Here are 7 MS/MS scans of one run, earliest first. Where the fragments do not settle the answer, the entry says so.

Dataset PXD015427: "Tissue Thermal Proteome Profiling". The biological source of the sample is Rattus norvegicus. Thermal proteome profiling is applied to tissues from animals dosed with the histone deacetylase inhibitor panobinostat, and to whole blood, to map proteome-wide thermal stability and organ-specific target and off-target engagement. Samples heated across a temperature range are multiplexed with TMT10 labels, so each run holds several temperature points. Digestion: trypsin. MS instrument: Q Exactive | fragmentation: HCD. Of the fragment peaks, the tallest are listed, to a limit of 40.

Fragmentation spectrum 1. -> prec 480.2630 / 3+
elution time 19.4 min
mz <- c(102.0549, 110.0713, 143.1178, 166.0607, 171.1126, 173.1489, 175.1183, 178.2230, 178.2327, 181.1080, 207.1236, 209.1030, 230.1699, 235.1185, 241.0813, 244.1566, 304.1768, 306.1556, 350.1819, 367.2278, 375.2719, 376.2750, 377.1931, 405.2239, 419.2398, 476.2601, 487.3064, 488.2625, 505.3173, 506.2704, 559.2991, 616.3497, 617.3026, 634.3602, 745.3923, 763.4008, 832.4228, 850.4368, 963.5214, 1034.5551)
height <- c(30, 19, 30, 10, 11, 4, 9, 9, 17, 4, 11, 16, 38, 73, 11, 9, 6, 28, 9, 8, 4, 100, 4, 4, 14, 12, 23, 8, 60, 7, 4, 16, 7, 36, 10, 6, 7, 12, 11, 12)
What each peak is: 376.2750: y1 +K(tmt) | 505.3173: y2 +E | 634.3602: y3 +E | 763.4008: y4 +E | 850.4368: y5 +S | 963.5214: y6 +L | 1034.5551: y7 +A | 171.1126: b2 +VA | 405.2239: b4 +PH | 476.2601: b5 +A | 487.3064: y2-H2O | 244.1566: y2-H2O^2 | 616.3497: y3-H2O | 745.3923: y4-H2O | 832.4228: y5-H2O | 143.1178: a2 | 181.1080: HA-CO internal | 207.1236: PH-CO internal | 209.1030: HA internal | 235.1185: PH internal | 306.1556: APH internal | 377.1931: APHA internal | 419.2398: PHAL internal | 506.2704: PHALS internal | 102.0549: E immonium | 110.0713: H immonium | 230.1699: intact tag
What it could be:
* VAPHALSEEEK(tmt)	firm, 99%
Calculated monoisotopic mass: 1437.7666 Da | Mass error: +0.4 ppm | Neutral mass: 1437.767 Da | Order taken from the database: V1-A2, P3-H4

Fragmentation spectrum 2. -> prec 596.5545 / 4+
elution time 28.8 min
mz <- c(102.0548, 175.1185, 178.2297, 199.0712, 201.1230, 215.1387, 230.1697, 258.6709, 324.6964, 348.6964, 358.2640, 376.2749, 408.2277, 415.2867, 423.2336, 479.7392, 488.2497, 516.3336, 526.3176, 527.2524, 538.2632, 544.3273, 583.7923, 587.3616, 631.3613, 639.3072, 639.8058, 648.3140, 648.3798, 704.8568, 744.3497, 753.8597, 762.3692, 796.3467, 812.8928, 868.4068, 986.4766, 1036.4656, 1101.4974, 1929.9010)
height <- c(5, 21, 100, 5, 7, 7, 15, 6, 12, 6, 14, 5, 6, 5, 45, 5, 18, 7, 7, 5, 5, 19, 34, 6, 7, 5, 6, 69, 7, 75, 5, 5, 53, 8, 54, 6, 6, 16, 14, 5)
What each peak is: 175.1185: y1 +R | 423.2336: y3 +FT | 538.2632: y4 +D | 796.3467: y6 +EE | 527.2524: y8^2 +TR | 583.7923: y9^2 +I | 648.3140: y10^2 +E | 704.8568: y11^2 +I | 762.3692: y12^2 +D | 812.8928: y13^2 +T | 415.2867: b2 +K(tmt)G | 544.3273: b3 +E | 631.3613: b4 +S | 488.2497: b7^2 +QTD | 1036.4656: y8-NH3 | 639.3072: y10-H2O^2 | 639.8058: y10-NH3^2 | 753.8597: y12-NH3^2 | 868.4068: y14-NH3^2 | 526.3176: b3-H2O | 479.7392: b7-NH3^2 | 516.3336: a3 | 215.1387: IT internal | 102.0548: E immonium | 230.1697: intact tag
What it could be:
* K(tmt)GESQTDIEITREEDFTR	good, 95%
Calculated monoisotopic mass: 2382.1866 Da | Mass error: +1.0 ppm | Protein: T-complex protein 1 subunit gamma (Cct3, Q6P502) | Location: 249-266 | Neutral mass: 2382.189 Da | Order taken from the database: K1-G2, T11-R12, F16-T17

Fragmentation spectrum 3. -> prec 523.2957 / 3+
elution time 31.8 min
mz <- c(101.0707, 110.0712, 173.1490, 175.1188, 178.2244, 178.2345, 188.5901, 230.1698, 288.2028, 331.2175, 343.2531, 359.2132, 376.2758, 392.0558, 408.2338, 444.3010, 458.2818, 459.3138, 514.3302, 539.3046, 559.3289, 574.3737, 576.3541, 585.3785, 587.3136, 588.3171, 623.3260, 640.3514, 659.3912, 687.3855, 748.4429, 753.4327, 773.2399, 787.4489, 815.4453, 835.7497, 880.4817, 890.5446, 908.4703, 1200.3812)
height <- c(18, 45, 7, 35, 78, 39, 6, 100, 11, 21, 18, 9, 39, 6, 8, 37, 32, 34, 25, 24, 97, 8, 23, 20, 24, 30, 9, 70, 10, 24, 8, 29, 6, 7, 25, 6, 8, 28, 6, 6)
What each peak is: 175.1188: y1 +R | 288.2028: y2 +I | 539.3046: y4 +NH | 640.3514: y5 +T | 753.4327: y6 +L | 331.2175: b1 +(tmt)-T | 444.3010: b2 +L | 559.3289: b3 +N(deam) | 687.3855: b4 +Q | 815.4453: b5 +Q | 408.2338: y3-NH3 | 623.3260: y5-NH3 | 659.3912: a4 | 787.4489: a5 | 101.0707: Q immonium | 110.0712: H immonium | 230.1698: intact tag
What it could be:
* (tmt)-TLN(deam)QQLTNHIR	firm, 99%
Calculated monoisotopic mass: 1566.8681 Da | Mass error: -1.8 ppm | Protein: Dynamin-2 (Dnm2, P39052) | Location: 280-290 | Neutral mass: 1566.865 Da | Order taken from the database: N8-H9

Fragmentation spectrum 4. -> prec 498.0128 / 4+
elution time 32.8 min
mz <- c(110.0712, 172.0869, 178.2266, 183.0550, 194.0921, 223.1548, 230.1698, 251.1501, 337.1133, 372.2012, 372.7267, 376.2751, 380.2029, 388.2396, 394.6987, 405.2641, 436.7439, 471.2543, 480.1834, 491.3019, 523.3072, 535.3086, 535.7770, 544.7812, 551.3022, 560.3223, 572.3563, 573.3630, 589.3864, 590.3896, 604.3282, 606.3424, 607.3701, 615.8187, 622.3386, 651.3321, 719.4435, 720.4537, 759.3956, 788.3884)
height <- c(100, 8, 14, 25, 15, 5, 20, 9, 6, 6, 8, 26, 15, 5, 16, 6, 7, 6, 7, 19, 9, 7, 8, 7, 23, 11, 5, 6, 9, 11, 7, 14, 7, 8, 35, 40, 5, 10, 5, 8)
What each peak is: 376.2751: y1 +K(tmt) | 491.3019: y2 +D | 651.3321: y3 +C(cam) | 788.3884: y4 +H | 394.6987: y4^2 | 615.8187: y8^2 | 388.2396: b2 +(tmt)-GT | 535.3086: b3 +F | 606.3424: b4 +A | 759.3956: b5 +H(ox) | 380.2029: b5^2 | 436.7439: b6^2 +L | 544.7812: b8^2 +SE | 471.2543: b7-H2O^2 | 535.7770: b8-H2O^2 | 223.1548: LH-CO internal | 251.1501: LH internal | 110.0712: H immonium | 230.1698: intact tag
What it could be:
* (tmt)-GTFAH(ox)LSELHC(cam)DK(tmt)	tentative, 60%
Neutral mass: 1988.022 Da

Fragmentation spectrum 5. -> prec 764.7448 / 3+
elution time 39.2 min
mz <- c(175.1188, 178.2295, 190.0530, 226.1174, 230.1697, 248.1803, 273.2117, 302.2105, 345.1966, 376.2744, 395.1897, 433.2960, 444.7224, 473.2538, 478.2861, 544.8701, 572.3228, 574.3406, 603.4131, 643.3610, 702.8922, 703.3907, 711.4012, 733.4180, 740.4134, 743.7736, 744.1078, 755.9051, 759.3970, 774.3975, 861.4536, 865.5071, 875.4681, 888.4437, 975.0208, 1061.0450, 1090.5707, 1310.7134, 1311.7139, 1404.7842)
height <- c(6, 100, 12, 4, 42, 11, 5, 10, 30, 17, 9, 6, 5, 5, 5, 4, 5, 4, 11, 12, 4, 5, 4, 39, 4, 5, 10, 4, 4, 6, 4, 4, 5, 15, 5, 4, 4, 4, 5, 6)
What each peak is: 175.1188: y1 +R | 603.4131: y3 +AK(tmt) | 302.2105: y3^2 | 865.5071: y5 +FD | 1404.7842: y10 | 702.8922: y10^2 | 345.1966: b1 +(tmt)-N(deam) | 473.2538: b2 +Q | 572.3228: b3 +V | 643.3610: b4 +A | 774.3975: b5 +M | 888.4437: b6 +N | 230.1697: intact tag | 703.3907: y10^2 iso1
What it could be:
* (tmt)-N(deam)QVAMNPQNTVFDAK(tmt)R	firm, 99%
Calculated monoisotopic mass: 2291.2098 Da | Mass error: +1.2 ppm | Protein: Heat shock 70 kDa protein 1-like (Hspa1l, P55063) | Location: 59-74 | Neutral mass: 2291.213 Da | Order taken from the database: P7-V11, F12-D13, A14-K15

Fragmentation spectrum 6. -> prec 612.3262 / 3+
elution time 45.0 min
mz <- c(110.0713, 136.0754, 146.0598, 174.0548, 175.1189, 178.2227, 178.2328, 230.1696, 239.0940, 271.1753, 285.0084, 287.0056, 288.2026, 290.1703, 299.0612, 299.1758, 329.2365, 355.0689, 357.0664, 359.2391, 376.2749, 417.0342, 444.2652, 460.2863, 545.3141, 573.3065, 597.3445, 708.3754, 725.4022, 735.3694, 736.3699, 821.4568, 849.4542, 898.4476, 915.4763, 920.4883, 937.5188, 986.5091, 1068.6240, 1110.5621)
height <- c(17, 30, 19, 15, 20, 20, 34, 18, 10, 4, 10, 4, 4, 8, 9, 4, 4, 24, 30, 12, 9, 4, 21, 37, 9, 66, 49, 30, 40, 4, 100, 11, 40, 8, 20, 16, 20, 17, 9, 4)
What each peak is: 175.1189: y1 +R | 288.2026: y2 +L | 359.2391: y3 +A | 460.2863: y4 +T | 597.3445: y5 +H | 299.1758: y5^2 | 725.4022: y6 +Q | 915.4763: y7 +W(kyn) | 986.5091: y8 +A | 329.2365: b1 +(tmt)-V | 444.2652: b2 +D | 573.3065: b3 +E | 736.3699: b4 +Y | 849.4542: b5 +L | 920.4883: b6 +A | 1110.5621: b7 +W(kyn) | 271.1753: y2-NH3 | 290.1703: y5-H2O^2 | 708.3754: y6-NH3 | 898.4476: y7-NH3 | 545.3141: a3 | 821.4568: a5 | 110.0713: H immonium | 136.0754: Y immonium | 230.1696: intact tag
What it could be:
* (tmt)-VDEYLAW(kyn)QHTALR	good, 90%
Calculated monoisotopic mass: 1833.9576 Da | Mass error: -0.5 ppm | Neutral mass: 1833.957 Da | Order taken from the database: none

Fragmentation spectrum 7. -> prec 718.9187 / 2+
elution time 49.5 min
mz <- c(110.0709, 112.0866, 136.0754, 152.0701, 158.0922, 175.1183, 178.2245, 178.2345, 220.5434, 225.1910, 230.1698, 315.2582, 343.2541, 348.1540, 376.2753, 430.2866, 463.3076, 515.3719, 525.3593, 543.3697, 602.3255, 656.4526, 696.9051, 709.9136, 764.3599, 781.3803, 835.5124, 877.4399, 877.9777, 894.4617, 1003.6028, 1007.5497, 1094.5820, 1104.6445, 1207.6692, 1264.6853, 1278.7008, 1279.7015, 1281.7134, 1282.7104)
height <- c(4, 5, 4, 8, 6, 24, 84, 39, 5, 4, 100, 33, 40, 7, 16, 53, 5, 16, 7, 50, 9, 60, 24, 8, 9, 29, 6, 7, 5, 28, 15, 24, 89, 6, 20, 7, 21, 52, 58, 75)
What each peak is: no assignments
What it could be: no peptide assigned
Neutral mass: 1435.823 Da